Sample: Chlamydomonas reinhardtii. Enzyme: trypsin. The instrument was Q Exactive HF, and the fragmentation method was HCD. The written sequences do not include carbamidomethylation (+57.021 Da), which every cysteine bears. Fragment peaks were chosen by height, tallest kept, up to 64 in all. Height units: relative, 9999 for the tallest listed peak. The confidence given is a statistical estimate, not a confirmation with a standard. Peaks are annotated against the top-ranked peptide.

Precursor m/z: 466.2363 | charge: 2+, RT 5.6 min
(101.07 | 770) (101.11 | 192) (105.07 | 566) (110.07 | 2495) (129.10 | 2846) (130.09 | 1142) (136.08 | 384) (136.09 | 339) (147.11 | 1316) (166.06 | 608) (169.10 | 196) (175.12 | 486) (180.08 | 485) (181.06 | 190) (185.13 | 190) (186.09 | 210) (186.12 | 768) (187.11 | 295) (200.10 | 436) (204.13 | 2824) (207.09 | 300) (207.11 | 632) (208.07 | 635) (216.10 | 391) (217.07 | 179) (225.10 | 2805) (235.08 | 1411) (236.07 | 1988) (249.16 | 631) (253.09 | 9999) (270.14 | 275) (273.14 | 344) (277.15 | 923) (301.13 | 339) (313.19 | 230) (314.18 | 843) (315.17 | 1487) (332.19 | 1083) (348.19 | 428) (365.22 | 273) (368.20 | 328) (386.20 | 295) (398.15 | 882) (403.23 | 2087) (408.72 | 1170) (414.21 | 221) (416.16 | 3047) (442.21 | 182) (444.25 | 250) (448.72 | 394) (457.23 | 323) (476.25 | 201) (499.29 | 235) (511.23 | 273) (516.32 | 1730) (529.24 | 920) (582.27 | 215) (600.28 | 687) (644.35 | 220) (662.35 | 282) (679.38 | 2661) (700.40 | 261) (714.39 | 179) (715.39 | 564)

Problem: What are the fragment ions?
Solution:
- y1 +K, 147.11
- y2 +G, 204.13
- y3 +Q, 332.19
- y4 +A, 403.23
- y5 +L, 516.32
- y6 +Y, 679.38
- y7^2 +H, 408.72
- b2 +DH, 253.09
- b3 +Y, 416.16
- b4 +L, 529.24
- b5 +A, 600.28
- y1-18, 129.10
- y1-17, 130.09
- y2-18, 186.12
- y2-17, 187.11
- y3-18, 314.18
- y3-17, 315.17
- y4-17, 386.20
- y6-17, 662.35
- b2-18, 235.08
- b3-18, 398.15
- b4-18, 511.23
- b5-18, 582.27
- a2, 225.10
- precursor-18^2, 457.23
- internal-LA, 185.13
- internal-QG, 186.09
- internal-AQ, 200.10
- internal-YL-28, 249.16
- internal-HY-28, 273.14
- internal-YL, 277.15
- internal-HY, 301.13
- internal-LAQ, 313.19
- internal-YLA, 348.19
- internal-HYL, 414.21
- internal-YLAQ, 476.25
- imm. Q, 101.07
- imm. K, 101.11
- imm. H, 110.07
- imm. Y, 136.08

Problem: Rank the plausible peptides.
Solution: DHYLAQGK (0.99)